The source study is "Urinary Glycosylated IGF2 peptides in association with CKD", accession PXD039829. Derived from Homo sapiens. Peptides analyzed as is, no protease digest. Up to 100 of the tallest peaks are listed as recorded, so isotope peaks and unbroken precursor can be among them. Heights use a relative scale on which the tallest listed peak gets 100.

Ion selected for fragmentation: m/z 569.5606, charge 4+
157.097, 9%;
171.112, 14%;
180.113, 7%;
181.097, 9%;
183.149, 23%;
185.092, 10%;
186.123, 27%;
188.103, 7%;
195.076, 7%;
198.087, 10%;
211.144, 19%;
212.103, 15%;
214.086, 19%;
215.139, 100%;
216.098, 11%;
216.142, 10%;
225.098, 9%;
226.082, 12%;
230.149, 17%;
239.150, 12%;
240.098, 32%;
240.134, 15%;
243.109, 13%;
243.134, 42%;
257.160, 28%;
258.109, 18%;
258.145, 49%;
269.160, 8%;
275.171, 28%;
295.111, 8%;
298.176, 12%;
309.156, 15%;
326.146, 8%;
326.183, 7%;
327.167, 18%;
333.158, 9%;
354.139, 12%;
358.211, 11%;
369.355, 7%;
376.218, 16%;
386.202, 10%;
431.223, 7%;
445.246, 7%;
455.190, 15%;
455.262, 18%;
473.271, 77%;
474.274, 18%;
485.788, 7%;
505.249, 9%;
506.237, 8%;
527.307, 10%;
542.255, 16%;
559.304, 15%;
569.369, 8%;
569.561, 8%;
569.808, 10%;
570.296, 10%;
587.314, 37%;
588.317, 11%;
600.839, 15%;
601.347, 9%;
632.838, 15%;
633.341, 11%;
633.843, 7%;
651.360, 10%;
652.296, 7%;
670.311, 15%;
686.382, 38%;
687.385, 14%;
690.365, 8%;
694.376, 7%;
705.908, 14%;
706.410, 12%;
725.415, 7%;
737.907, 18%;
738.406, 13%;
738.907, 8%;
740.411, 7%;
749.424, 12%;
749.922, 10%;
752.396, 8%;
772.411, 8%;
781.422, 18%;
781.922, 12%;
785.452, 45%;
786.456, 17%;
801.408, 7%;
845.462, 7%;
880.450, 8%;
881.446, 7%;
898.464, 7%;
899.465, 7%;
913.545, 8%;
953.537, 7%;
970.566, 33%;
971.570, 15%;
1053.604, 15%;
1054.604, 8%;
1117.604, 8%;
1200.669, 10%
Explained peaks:
275.17	y2
376.22	y3
473.27	y4
587.31	y5
686.38	y6
785.45	y7
913.55	y8
970.57	y9
485.79	y9(2+)
1117.60	y10
559.30	y10(2+)
632.84	y11(2+)
737.91	y13(2+)
781.42	y14(2+)
243.13	b2
801.41	b7
898.46	b8
257.16	y2-H2O
258.15	y2-NH3
358.21	y3-H2O
455.26	y4-H2O
953.54	y9-NH3
1053.60	y10-CH4SO
527.31	y10-CH4SO(2+)
1200.67	y11-CH4SO
600.84	y11-CH4SO(2+)
705.91	y13-CH4SO(2+)
749.42	y14-CH4SO(2+)
772.41	y14-H2O(2+)
880.45	b8-H2O
215.14	a2
569.56	precursor(4+)
157.10	internal SP-CO
183.15	internal PL-CO
185.09	internal SP
186.12	internal GK
188.10	internal NT-CO
198.09	internal NT-H2O
211.14	internal PL
212.10	internal NP
216.10	internal NT
230.15	internal TK
240.10	internal EQ-H2O
243.11	internal QN
258.11	internal EQ
295.11	internal FM[Oxidation]
298.18	internal SPL
309.16	internal PTQ-H2O
327.17	internal PTQ
333.16	internal M[Oxidation]GK
431.22	internal NTKS
445.25	internal SPLF
505.25	internal PLFM[Oxidation]
690.37	internal PLFM[Oxidation]GK
216.14	a2 isotope
474.27	y4 isotope
569.81	precursor(4+) isotope
588.32	y5 isotope
633.34	y11(2+) isotope
633.84	y11(2+) 2nd isotope
687.39	y6 isotope
706.41	y13-CH4SO(2+) isotope
738.41	y13(2+) isotope
738.91	y13(2+) 2nd isotope
749.92	y14-CH4SO(2+) isotope
781.92	y14(2+) isotope
786.46	y7 isotope
881.45	b8-H2O isotope
899.47	b8 isotope
971.57	y9 isotope
1054.60	y10-CH4SO isotope
Likeliest peptide: IEQNTKSPLFM[Oxidation]GKVVNPTQK (confident, 99%)
Modifications: oxidation on M11
Chemical formula: C100H167N27O31S
Error: +4.0 ppm
Cleavages seen: 14 of 19
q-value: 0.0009
Organism: Homo sapiens
Precursor neutral mass: 2274.213 Da